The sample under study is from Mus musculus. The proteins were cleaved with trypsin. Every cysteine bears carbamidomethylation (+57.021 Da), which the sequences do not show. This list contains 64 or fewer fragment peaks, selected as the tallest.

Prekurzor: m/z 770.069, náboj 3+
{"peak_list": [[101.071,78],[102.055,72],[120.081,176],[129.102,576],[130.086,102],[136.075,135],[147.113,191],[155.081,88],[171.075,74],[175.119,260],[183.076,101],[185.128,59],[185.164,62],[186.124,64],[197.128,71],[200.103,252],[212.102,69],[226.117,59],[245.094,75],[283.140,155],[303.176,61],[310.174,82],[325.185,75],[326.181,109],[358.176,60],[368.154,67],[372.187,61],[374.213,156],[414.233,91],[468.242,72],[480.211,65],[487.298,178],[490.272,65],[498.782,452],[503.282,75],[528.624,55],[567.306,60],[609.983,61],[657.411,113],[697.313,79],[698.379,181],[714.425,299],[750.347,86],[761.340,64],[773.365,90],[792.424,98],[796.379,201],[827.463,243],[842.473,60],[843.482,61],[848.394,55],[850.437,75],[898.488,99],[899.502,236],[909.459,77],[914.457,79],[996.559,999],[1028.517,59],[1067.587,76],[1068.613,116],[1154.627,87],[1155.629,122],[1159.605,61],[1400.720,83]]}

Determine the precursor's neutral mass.
Neutral mass = 3 × (m/z − 1.00728) = 2307.185 Da.

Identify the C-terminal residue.
Arginine, symbol R.

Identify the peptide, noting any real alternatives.
1. AQEDGPVVIGSTSAPGQGGILAQR (prob. 99%)

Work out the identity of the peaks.
101.071 is imm Q, 102.055 is imm E, 155.081 is internal GP, 175.119 is y1+, 183.076 is b2-NH3+, 185.128 is internal LA, 197.128 is internal PV, 200.103 is b2+, 226.117 is internal APG, 283.140 is internal PGQ, 303.176 is y2+, 374.213 is y3+, 487.298 is y4+, 490.272 is y10-NH3++, 498.782 is y10++, 657.411 is y6+, 697.313 is b7+, 714.425 is y7+, 796.379 is b8+, 842.473 is y8+, 843.482 is y8+ iso1, 899.502 is y9+, 909.459 is b9+, 996.559 is y10+, 1067.587 is y11+, 1154.627 is y12+, 1155.629 is y12+ iso1

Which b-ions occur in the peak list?
b2, b7, b8 and b9.

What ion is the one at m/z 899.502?
The ion y9+ gives the peak at m/z 899.502; it corresponds to the last 9 residues (GQGGILAQR), charge 1+.

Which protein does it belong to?
Translocon-associated protein subunit beta (Ssr2, Q9CPW5), residues 114 to 137.